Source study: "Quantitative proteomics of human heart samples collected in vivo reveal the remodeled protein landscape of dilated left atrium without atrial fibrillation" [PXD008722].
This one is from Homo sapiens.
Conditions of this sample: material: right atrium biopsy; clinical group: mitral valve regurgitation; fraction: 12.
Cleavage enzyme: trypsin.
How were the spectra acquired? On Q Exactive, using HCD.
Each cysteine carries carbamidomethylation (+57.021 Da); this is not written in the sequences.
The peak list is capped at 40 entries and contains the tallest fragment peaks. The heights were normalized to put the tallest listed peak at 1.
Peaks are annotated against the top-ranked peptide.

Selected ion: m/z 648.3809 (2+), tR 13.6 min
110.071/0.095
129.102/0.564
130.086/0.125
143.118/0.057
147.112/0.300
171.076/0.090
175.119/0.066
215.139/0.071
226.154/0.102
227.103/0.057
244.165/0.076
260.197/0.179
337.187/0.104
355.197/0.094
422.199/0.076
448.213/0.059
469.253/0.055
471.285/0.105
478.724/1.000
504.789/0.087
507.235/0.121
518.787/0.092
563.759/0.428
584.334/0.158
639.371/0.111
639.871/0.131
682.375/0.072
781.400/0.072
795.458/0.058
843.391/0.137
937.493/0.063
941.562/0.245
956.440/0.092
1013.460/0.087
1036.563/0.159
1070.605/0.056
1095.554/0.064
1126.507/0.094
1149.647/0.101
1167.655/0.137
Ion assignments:
m/z 147.112: y1 +K
m/z 260.197: y2 +L
m/z 941.562: y8
m/z 471.285: y8(2+)
m/z 1070.605: y9 +E
m/z 1167.655: y10 +P
m/z 584.334: y10(2+)
m/z 226.154: b2 +KP
m/z 355.197: b3 +E
m/z 937.493: b8
m/z 469.253: b8(2+)
m/z 1036.563: b9 +V
m/z 518.787: b9(2+)
m/z 1149.647: b10 +L
m/z 129.102: y1-H2O
m/z 130.086: y1-NH3
m/z 337.187: b3-H2O
m/z 639.371: parent-H2O(2+)
m/z 639.871: parent-NH3(2+)
m/z 682.375: internal PKEEVV
Proposed peptide: KPEPKEEVVLK
Estimated confidence: confident, 99%
Chemical formula: C59H102N14O18
Precursor mass error: -1.9 ppm
Explained intensity: 51%
Bond coverage: 6 of 10
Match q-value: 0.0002
Protein match: Titin (TTN, Q8WZ42)
Protein's organism: Homo sapiens
Measured neutral mass: 1294.747 Da